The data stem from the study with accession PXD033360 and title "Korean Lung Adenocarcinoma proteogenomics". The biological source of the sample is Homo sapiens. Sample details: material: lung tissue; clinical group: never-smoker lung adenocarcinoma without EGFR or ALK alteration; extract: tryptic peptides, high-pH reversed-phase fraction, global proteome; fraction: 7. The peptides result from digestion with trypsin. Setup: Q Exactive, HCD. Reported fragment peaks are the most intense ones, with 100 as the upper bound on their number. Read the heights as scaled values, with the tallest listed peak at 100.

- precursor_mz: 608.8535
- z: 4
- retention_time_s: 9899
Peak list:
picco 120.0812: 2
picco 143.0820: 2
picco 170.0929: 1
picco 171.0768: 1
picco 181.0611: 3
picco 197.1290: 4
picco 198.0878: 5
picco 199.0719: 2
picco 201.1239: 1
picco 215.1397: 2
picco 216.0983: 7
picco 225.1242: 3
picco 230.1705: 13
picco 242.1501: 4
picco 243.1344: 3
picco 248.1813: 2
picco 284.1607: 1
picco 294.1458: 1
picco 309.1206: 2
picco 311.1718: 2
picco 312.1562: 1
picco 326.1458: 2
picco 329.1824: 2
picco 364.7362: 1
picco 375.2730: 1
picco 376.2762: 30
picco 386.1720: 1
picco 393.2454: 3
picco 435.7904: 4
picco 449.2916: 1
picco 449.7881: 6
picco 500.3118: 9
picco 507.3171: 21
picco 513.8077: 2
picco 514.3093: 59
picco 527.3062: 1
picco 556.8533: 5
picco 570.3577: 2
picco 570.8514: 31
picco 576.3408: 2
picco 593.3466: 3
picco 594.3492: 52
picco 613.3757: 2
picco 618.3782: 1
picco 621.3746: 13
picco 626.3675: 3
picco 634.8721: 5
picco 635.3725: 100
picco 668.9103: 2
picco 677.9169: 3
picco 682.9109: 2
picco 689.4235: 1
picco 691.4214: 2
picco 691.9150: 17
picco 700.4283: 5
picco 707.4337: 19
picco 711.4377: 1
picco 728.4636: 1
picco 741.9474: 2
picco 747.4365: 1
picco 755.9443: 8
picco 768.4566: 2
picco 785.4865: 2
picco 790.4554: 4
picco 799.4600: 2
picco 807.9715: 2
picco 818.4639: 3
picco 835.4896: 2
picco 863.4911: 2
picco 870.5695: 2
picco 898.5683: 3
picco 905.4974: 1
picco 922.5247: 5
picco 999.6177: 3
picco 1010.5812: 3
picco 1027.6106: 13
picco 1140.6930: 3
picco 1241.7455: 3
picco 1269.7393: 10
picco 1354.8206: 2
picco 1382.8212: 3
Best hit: (tmt)-RTLQGLEIELQSQLSMK(tmt)
Confidence in the match: 60%
Alternatives: (tmt)-RTIQGLEIELQSQLSMK(tmt) (prob. 40%)
Annotated peaks for the first candidate:
635.3725 → b9 2+
514.3093 → b7 2+
594.3492 → y3
570.8514 → b8 2+
376.2762 → y1
507.3171 → y2
707.4337 → y4
691.9150 → b10 2+
1027.6106 → b7
230.1705 → tag ion
1269.7393 → b9
755.9443 → b11 2+
216.0983 → int. QS
449.7881 → b6 2+
198.0878 → int. QS-H2O
922.5247 → y6
242.1501 → int. LQ
197.1290 → int. TL-H2O
790.4554 → b12-H2O 2+
1382.8212 → b10
999.6177 → a7
393.2454 → b5 2+
1241.7455 → a9
818.4639 → y5-NH3
243.1344 → int. LE
1140.6930 → b8
225.1242 → int. LE-H2O
626.3675 → b9-H2O 2+
1010.5812 → b7-NH3
898.5683 → b6
768.4566 → b5-NH3
215.1397 → int. TL
311.1718 → int. LQS-H2O
835.4896 → y5
799.4600 → b12 2+
329.1824 → int. LQS
785.4865 → b5
870.5695 → a6
576.3408 → y3-H2O
863.4911 → b13 2+
682.9109 → b10-H2O 2+
1354.8206 → a10
364.7362 → b4 2+
711.4377 → b4-NH3
689.4235 → y4-H2O
728.4636 → b4
747.4365 → b11-NH3 2+
905.4974 → y6-NH3
201.1239 → int. LS